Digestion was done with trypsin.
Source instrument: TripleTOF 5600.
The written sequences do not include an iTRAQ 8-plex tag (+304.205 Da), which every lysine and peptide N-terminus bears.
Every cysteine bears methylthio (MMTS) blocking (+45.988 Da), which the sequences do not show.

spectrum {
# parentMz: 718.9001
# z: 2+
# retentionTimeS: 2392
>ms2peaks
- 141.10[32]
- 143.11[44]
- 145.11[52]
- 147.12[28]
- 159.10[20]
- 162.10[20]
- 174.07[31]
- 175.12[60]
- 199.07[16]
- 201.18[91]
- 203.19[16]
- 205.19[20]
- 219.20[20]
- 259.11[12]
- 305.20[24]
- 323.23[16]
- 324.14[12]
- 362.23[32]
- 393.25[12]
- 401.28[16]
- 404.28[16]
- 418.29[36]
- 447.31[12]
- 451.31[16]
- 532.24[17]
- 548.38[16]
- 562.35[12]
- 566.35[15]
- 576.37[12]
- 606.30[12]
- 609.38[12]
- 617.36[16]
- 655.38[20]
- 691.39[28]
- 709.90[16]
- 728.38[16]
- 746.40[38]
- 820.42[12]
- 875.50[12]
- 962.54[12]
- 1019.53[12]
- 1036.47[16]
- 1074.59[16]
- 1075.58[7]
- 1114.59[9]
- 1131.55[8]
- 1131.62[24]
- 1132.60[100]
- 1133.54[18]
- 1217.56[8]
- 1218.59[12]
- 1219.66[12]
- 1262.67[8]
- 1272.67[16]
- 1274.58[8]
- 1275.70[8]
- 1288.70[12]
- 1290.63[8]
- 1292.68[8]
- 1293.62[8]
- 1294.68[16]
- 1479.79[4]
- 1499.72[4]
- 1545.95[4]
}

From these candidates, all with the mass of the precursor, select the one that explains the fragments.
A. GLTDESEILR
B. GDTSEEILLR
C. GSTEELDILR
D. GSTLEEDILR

The answer is A. The matched b and y ions number 10 for A, 5 for B, 5 for C and 5 for D.

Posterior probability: 99%
Fragment matches: 175.12 y1, 401.28 y3, 617.36 y5, 746.40 y6, 1075.58 y9, 362.23 b1, 576.37 b3, 691.39 b4, 820.42 b5, 1262.67 b9, 548.38 a3, 709.90 precursor-H2O^2+